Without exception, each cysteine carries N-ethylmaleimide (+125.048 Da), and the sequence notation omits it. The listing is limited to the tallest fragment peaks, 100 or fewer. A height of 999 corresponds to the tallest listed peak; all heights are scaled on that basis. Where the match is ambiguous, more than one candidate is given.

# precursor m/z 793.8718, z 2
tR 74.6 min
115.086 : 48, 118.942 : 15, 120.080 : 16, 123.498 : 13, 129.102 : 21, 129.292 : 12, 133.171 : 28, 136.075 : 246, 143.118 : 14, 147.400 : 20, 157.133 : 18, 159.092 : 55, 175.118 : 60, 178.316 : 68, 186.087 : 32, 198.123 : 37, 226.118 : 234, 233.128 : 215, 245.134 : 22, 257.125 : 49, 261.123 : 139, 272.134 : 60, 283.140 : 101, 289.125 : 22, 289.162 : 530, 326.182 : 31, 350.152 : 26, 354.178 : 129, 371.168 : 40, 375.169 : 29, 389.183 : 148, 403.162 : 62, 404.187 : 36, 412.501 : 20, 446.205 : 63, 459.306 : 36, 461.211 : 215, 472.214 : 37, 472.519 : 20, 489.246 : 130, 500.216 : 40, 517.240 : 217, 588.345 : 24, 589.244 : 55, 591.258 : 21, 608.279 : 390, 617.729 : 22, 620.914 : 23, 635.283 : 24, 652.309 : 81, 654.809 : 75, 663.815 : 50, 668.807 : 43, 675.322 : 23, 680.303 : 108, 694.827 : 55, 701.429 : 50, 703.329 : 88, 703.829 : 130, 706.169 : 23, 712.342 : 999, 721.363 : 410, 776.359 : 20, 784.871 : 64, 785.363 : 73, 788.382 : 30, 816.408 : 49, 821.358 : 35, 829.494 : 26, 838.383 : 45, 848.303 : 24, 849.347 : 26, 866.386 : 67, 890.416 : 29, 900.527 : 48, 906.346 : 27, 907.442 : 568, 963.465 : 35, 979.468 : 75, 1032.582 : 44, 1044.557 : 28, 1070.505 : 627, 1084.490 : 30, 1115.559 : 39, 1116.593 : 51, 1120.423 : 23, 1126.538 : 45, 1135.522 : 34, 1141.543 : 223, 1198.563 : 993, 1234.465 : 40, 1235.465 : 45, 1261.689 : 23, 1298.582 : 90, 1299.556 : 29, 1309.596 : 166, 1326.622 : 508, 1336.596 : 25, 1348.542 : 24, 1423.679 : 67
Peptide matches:
1) YPQGAYWLFGDNR (0.99)
Modifications: none
Molecular formula: C75H99N19O20
Calculated mass: 1585.7314 Da
Matched intensity: 84%
Backbone bonds with an ion: 12 of 12
Fragment annotation: y1+ 175.118; y2+ 289.162; y3+ 404.187; y4+ 461.211; y5+ 608.279; y6+ 721.363; y7+ 907.442; y8+ 1070.505; y9+ 1141.543; y10+ 1198.563; y11+ 1326.622; y11++ 663.815; y12+ 1423.679; y12++ 712.342; b2+ 261.123; b3+ 389.183; b4+ 446.205; b5+ 517.240; b6+ 680.303; b7+ 866.386; b8+ 979.468; b9+ 1126.538; b11+ 1298.582; y2-NH3+ 272.134; y5-NH3+ 591.258; y7-NH3+ 890.416; y11-NH3+ 1309.596; y11-H2O++ 654.809; y12-H2O++ 703.329; y12-NH3++ 703.829; b3-H2O+ 371.168; b5-NH3+ 500.216; a2+ 233.128; a5+ 489.246; a6+ 652.309; a7+ 838.383; precursor-H2O++ 784.871; precursor-NH3++ 785.363; internal-QG 186.087; internal-PQ-CO 198.123; internal-PQ 226.118; internal-QGA 257.125; internal-PQG 283.140; internal-YW 350.152; internal-PQGA 354.178; immonium F 120.080; immonium Y 136.075; immonium W 159.092

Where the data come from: The study covers Yarrowia lipolytica and Rhodotorula toruloides. The sample: strain: IFO0880; material: cells; method: label-free data-dependent acquisition, Orbitrap Fusion Lumos. The proteins had been digested by trypsin. MS/MS fragmentation: HCD.